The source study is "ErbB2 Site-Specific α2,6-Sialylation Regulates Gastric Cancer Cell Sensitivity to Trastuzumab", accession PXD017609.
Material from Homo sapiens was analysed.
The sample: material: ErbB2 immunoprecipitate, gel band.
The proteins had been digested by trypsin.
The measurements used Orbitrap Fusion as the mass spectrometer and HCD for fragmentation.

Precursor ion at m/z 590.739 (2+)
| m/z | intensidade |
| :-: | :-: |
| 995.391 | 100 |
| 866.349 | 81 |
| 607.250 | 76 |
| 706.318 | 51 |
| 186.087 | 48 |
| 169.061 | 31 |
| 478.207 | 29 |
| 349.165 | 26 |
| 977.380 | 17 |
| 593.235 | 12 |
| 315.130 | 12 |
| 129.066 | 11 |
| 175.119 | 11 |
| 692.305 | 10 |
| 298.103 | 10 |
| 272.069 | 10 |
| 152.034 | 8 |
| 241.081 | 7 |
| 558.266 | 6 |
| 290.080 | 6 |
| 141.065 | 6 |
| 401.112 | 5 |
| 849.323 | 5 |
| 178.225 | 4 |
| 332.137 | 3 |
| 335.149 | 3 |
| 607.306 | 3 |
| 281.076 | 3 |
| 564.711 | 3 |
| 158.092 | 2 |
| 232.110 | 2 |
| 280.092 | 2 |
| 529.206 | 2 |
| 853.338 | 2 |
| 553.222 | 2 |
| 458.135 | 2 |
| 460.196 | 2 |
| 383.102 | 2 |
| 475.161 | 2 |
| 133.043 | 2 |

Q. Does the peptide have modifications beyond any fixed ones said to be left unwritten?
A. Yes (carbamidomethylation on C4 and propionamide on C8).

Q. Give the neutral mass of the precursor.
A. With 1.00728 as the proton mass, (m/z − 1.00728) × 2 = 1179.463 Da.

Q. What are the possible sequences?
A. GQEC(cam)VEEC(pam)R
Conf.: 90%

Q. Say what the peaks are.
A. 175.119 [y1+], 349.165 [y2+], 478.207 [y3+], 607.250 [y4+], 706.318 [y5+], 866.349 [y6+], 995.391 [y7+], 186.087 [b2+], 315.130 [b3+], 475.161 [b4+], 332.137 [y2-NH3+], 460.196 [y3-H2O+], 849.323 [y6-NH3+], 977.380 [y7-H2O+], 553.222 [y8-H2O++], 169.061 [b2-NH3+], 298.103 [b3-NH3+], 458.135 [b4-NH3+], 158.092 [a2+], 272.069 [EC(cam)-H2O internal], 290.080 [EC(cam) internal], 133.043 [imm. C(cam)]

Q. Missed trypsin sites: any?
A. There are none.

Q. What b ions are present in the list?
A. b2, b3 and b4.

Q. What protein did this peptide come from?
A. Receptor tyrosine-protein kinase erbB-2 (ERBB2, P04626), residues 537 to 545.